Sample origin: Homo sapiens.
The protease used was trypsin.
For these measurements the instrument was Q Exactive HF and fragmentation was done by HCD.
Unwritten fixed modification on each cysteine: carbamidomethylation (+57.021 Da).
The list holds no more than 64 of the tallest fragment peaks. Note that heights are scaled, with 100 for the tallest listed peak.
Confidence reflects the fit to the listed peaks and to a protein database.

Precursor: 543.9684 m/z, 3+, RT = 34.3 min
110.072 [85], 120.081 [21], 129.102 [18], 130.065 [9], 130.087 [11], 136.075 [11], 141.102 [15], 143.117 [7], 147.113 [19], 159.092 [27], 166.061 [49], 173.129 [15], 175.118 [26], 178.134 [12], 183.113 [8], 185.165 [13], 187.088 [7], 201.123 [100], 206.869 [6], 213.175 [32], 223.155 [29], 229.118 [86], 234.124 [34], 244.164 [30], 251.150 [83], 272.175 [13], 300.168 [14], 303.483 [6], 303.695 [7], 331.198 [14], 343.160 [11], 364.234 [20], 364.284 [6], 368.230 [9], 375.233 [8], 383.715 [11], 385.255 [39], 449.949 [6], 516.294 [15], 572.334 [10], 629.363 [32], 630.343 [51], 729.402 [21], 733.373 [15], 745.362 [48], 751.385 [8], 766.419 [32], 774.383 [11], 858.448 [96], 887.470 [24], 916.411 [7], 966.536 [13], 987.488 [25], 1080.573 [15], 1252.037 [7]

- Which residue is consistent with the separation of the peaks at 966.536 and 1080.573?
  The gap amounts to 114.037; the matching residue is asparagine (N) at residue mass 114.043.

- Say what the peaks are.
  y(1)+	147.113
y(2)+	244.164
y(3)+	331.198
y(5)+	572.334
y(6)+	629.363
y(7)+	766.419
y(7)++	383.715
y(9)+	966.536
y(10)+	1080.573
b(2)+	251.150
b(3)+	364.234
b(6)+	751.385
y(1)-H2O+	129.102
y(1)-NH3+	130.087
b(6)-H2O+	733.373
a(2)+	223.155
H immonium	110.072
W immonium	159.092

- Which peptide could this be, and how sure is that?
  IHLWNSIHGLQSPK
Confidence in the match: very strong

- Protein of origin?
  Next to BRCA1 gene 1 protein (NBR1, Q14596), residues 329 to 342.